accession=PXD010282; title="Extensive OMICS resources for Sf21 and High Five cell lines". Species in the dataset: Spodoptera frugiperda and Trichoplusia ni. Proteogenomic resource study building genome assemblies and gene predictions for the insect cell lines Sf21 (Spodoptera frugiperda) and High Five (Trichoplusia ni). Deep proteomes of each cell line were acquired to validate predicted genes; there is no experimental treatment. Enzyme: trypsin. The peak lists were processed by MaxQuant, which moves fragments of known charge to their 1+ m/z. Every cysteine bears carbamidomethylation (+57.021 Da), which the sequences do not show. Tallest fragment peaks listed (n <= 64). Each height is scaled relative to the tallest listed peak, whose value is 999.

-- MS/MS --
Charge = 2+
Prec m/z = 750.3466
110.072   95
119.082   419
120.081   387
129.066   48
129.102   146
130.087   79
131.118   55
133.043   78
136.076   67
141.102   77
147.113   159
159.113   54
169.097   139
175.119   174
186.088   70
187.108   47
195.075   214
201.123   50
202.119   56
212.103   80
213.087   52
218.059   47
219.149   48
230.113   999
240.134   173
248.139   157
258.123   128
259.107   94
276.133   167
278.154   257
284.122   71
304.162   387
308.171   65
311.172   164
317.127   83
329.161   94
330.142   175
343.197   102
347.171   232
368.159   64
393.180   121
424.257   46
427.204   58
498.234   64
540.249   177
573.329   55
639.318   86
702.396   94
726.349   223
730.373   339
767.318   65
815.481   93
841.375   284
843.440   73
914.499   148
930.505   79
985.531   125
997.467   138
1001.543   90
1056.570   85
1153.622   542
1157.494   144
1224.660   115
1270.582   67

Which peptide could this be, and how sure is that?
1. TQICGVN(deam)SVFDMK (0.99)

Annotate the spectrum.
120.081 Imm-F, 129.102 y1-H2O, 130.087 y1-NH3, 133.043 Imm-C(cam), 147.113 y1, 202.119 a2, 212.103 b2-H2O, 213.087 b2-NH3, 230.113 b2, 278.154 y2, 317.127 CGV internal, 343.197 b3, 393.180 y3, 540.249 y4, 639.318 y5, 726.349 y6, 841.375 y7, 997.467 y9, 1157.494 y10, 1270.582 y11

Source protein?
Clavesin-1-like (LOC118273547, A0A9R0DAU9, Spodoptera frugiperda), residues 172 to 184; it is shared, with other genes numbering 1.

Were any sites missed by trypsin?
The peptide contains none.

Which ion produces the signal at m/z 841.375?
At m/z 841.375: y7, corresponding to the last 7 residues (NSVFDMK), charge 1+.

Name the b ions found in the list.
b2 and b3.